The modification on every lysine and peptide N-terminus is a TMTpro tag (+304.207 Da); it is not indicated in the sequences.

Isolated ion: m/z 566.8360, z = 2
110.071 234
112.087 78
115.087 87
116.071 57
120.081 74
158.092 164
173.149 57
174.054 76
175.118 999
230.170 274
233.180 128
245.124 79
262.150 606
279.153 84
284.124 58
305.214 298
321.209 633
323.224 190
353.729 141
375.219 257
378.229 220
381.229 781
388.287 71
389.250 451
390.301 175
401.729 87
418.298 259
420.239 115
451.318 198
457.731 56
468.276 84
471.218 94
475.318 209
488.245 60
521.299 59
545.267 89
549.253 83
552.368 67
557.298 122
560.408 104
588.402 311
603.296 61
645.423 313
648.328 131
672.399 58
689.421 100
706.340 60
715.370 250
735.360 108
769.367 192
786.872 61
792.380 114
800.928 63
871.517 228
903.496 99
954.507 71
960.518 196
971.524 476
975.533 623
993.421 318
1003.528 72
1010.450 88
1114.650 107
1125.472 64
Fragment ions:
* 175.118 = y1 +R
* 262.150 = y2 +S
* 488.245 = y4 +PE
* 545.267 = y5 +G
* 715.370 = y7 +GL
* 418.298 = b1 +L
* 475.318 = b2 +G
* 588.402 = b3 +L
* 645.423 = b4 +G
* 871.517 = b6 +PE
* 158.092 = y1-NH3
* 245.124 = y2-NH3
* 471.218 = y4-NH3
* 390.301 = a1
* 560.408 = a3
* 284.124 = GPE internal
* 112.087 = imm. R-NH3
* 305.214 = cleaved tag
Putative peptide: LGLGPESR
Match probability: 98%
Lower-ranked matches: n/a
Mods: only the fixed ones | Calculated mass: 1131.6573 Da | Error: +0.2 ppm | Share of listed intensity explained: 36% | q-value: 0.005 | Protein: Large ribosomal subunit protein bL17m (Mrpl17, Q9D8P4) | Location: 18-25 | Species: Mus musculus | Precursor neutral mass: 1131.657 Da | Stretches of unproven order: P5-E6

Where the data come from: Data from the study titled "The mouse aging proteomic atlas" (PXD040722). Organism: Mus musculus. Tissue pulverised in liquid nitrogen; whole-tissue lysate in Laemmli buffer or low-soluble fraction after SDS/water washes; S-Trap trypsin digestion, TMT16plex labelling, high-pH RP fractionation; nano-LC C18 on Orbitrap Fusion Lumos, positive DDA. Experimental condition: strain: C57BL/6J; genotype: wild type; mixed in run: ages 6, 15, 24 and 30 months. For digestion, trypsin was used. MS instrument: Orbitrap Fusion Lumos.